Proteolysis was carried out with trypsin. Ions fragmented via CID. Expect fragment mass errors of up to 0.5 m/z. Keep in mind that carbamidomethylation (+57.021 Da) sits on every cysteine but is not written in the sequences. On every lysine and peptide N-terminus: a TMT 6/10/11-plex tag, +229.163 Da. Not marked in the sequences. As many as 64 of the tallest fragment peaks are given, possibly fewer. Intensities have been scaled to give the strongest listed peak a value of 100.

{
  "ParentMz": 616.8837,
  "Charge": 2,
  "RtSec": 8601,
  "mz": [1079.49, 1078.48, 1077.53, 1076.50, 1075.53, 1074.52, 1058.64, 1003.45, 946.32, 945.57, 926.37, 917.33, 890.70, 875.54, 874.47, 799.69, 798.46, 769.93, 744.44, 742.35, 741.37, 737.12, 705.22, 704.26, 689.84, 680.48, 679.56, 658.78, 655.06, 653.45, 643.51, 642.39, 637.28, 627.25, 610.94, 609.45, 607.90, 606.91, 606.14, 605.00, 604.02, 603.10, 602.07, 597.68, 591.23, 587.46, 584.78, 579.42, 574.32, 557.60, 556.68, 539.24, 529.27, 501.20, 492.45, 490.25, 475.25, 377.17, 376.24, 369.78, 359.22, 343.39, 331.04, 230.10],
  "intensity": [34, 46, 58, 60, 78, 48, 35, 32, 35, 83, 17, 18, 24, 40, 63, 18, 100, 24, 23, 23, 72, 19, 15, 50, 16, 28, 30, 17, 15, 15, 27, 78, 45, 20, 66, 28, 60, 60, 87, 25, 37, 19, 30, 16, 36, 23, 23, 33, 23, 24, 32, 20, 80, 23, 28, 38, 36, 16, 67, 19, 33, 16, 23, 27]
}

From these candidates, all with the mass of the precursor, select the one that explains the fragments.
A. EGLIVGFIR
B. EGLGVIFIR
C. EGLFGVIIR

A, EGLIVGFIR.

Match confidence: very high, 99%
Peaks accounted for: 331.04 = a1, 359.22 = b1, 501.20 = a3, 529.27 = b3, 574.32 = y5-NH3, 591.23 = y5, 642.39 = b4, 643.51 = b4 M+1, 704.26 = y6, 705.22 = y6 M+1, 741.37 = b5, 742.35 = b5 M+1, 798.46 = b6, 874.47 = y8, 875.54 = y8 M+1, 945.57 = b7, 1058.64 = b8